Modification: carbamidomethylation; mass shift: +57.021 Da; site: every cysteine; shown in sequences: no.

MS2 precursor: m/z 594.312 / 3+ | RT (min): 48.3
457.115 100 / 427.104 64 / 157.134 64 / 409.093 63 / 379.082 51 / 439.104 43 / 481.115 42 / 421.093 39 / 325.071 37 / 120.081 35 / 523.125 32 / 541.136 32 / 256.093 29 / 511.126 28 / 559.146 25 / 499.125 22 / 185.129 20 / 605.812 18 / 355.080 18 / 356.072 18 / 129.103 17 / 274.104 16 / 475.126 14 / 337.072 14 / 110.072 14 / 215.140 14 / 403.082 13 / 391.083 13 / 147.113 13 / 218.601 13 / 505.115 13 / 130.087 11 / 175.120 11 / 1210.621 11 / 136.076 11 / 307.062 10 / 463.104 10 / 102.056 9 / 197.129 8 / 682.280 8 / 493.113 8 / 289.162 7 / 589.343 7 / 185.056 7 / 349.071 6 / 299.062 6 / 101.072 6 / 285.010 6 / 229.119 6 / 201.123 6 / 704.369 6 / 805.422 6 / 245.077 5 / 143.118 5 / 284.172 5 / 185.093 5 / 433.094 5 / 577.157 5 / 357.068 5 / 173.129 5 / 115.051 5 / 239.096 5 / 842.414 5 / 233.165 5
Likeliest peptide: AIDSALPSALSK(+114.04)NDHK
Chance of being right: 90%
Alternatives: none in contention
Formula: C75H125N23O27 | Monoisotopic mass: 1779.9115 Da | Share of listed intensity explained: 15% | Bonds covered: 5 of 15 | Order not shown by the fragments: A1-I2, D3-L6, P7-L10, S11-D14
Peak assignments:
457.115 100 n/a / 427.104 64 n/a / 157.134 64 a2 / 409.093 63 n/a / 379.082 51 n/a / 439.104 43 n/a / 481.115 42 n/a / 421.093 39 n/a / 325.071 37 n/a / 120.081 35 n/a / 523.125 32 n/a / 541.136 32 n/a / 256.093 29 n/a / 511.126 28 n/a / 559.146 25 n/a / 499.125 22 n/a / 185.129 20 b2 / 605.812 18 y10 2+ / 355.080 18 n/a / 356.072 18 n/a / 129.103 17 y1-H2O / 274.104 16 n/a / 475.126 14 n/a / 337.072 14 n/a / 110.072 14 imm. H / 215.140 14 n/a / 403.082 13 n/a / 391.083 13 n/a / 147.113 13 y1 / 218.601 13 n/a / 505.115 13 n/a / 130.087 11 y1-NH3 / 175.120 11 n/a / 1210.621 11 y10 / 136.076 11 n/a / 307.062 10 n/a / 463.104 10 n/a / 102.056 9 n/a / 197.129 8 n/a / 682.280 8 n/a / 493.113 8 n/a / 289.162 7 n/a / 589.343 7 n/a / 185.056 7 n/a / 349.071 6 n/a / 299.062 6 n/a / 101.072 6 n/a / 285.010 6 n/a / 229.119 6 n/a / 201.123 6 n/a / 704.369 6 n/a / 805.422 6 n/a / 245.077 5 n/a / 143.118 5 n/a / 284.172 5 y2 / 185.093 5 n/a / 433.094 5 n/a / 577.157 5 n/a / 357.068 5 n/a / 173.129 5 n/a / 115.051 5 n/a / 239.096 5 n/a / 842.414 5 y6 / 233.165 5 n/a

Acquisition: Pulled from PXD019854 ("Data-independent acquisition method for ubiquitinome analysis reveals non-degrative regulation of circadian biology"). organism=Homo sapiens. Recorded for this sample: strain: U2OS; material: cells; treatment: MG132 (proteasome inhibitor); dose: 10 µM; time: 4 h; medium: DMEM with 10% fetal bovine serum; extract: diGly (K-ε-GG) antibody enrichment; fraction: pool P1. The enzyme used for digestion was trypsin. The mass spectrometer used was Q Exactive, with HCD as the fragmentation method.